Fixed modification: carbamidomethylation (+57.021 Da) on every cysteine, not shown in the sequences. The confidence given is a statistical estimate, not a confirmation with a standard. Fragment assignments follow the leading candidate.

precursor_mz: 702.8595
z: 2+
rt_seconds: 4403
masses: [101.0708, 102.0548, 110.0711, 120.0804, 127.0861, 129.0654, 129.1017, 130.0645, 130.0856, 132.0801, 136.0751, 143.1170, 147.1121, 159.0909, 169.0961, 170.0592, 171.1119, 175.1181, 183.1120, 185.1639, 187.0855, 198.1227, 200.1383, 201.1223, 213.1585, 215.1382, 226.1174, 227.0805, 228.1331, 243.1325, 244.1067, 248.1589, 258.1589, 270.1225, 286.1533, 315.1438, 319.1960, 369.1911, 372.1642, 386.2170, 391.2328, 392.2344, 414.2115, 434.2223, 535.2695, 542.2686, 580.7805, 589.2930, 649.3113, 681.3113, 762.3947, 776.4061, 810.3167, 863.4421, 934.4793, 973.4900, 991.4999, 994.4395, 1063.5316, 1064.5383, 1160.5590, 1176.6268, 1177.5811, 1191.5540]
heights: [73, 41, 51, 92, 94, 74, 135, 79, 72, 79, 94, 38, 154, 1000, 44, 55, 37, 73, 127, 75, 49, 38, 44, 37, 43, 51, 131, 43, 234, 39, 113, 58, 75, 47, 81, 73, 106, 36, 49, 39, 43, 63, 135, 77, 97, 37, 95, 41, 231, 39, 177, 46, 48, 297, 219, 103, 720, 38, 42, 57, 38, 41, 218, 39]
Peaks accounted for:
y(1): 147.1121
y(2): 248.1589
y(3): 319.1960
y(4): 434.2223
y(5): 535.2695
y(6): 649.3113
y(7): 762.3947
y(8): 863.4421
y(9): 934.4793
y(10): 991.4999
y(11): 1177.5811
y(11)²⁺: 589.2930
b(2): 129.0654
b(3): 228.1331
b(4): 414.2115
b(6): 542.2686
y(1)-H2O: 129.1017
y(1)-NH3: 130.0856
y(10)-H2O: 973.4900
y(11)-NH3: 1160.5590
y(11)-NH3²⁺: 580.7805
a(2): 101.0708
a(3): 200.1383
a(4): 386.2170
int. AV-CO: 143.1170
int. AV: 171.1119
int. TL: 215.1382
int. WG: 244.1067
int. VW-CO: 258.1589
int. VW: 286.1533
int. WGA: 315.1438
immonium W: 159.0909
Call: GAVWGATLNTDATK (very high, 99%)
Mods: none | Chemical formula: C61H97N17O21 | Error: -0.0 ppm | Intensity explained: 73% | Bonds covered: 12 of 13 | Protein: Serine-threonine kinase receptor-associated protein (STRAP, A0A671V5K3) | Location: 69-82 | Organism: Sparus aurata | Neutral mass: 1403.704 Da | Order not fixed by the main ion series: G1-A2

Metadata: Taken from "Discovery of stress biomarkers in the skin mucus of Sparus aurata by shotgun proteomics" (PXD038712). Sample from Sparus aurata. The sample: material: skin mucus; treatment: hypoxia. For digestion, trypsin was used. Data acquired on Q Exactive.